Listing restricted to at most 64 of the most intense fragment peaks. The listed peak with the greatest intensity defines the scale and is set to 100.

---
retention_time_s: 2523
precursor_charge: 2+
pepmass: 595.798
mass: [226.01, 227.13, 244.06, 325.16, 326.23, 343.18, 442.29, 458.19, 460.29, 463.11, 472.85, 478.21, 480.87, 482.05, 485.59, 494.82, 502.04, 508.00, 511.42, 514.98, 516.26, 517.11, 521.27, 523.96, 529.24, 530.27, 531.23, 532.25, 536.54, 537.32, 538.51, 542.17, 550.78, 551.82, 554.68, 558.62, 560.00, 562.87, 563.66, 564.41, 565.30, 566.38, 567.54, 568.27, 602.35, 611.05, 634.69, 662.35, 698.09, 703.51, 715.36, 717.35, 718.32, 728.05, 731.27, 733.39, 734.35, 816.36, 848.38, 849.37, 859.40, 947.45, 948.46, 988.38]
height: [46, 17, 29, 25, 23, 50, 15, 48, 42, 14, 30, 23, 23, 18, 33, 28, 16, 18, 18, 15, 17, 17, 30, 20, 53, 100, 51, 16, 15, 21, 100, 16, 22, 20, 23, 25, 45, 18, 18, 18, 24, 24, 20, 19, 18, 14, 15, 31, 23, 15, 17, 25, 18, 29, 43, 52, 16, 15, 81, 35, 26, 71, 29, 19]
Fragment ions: 226.01: b2-H2O, 244.06: b2, 325.16: b3-H2O, 343.18: b3, 442.29: y4-H2O, 458.19: b4, 460.29: y4, 529.24: b5, 530.27: b10 2+, 538.51: y10 2+, 662.35: y6, 715.36: y7-H2O, 731.27: b7, 733.39: y7, 734.35: y7 isotope, 848.38: y8, 849.37: y8 isotope, 859.40: b8, 947.45: y9, 948.46: y9 isotope, 988.38: b9
What it could be: {"DKVDASDKEAI": 0.99}
PTMs: none | Formula: C49H83N13O21 | Calculated monoisotopic mass: 1189.5826 Da | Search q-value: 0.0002 | From protein: Probable heat shock protein ssa1 (ssa1, Q10265) | Order not fixed by the main ion series: S6-D7

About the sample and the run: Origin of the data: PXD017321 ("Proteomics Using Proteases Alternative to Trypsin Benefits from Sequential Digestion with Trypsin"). The sample was obtained from Schizosaccharomyces pombe OY26. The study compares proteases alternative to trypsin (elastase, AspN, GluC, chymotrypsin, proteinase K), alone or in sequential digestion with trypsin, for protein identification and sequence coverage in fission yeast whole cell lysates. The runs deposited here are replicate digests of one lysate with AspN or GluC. Cells lysed in RIPA with protease inhibitors, short in-gel run on 4-12% Bis-Tris gel, reduction/alkylation, in-gel digestion (AspN or GluC, 16 h), C18 StageTip desalting; nanoLC C18 110 min gradient, Orbitrap Elite, top-20 CID in ion trap. Conditions of this sample: strain: oy26; material: whole cell lysate; extract: in-gel digest with AspN. Proteins were subjected to digestion with Asp-N. Recorded with CID fragmentation (instrument: LTQ Orbitrap Elite). Low-resolution MS/MS; allow 0.5 m/z on fragment masses.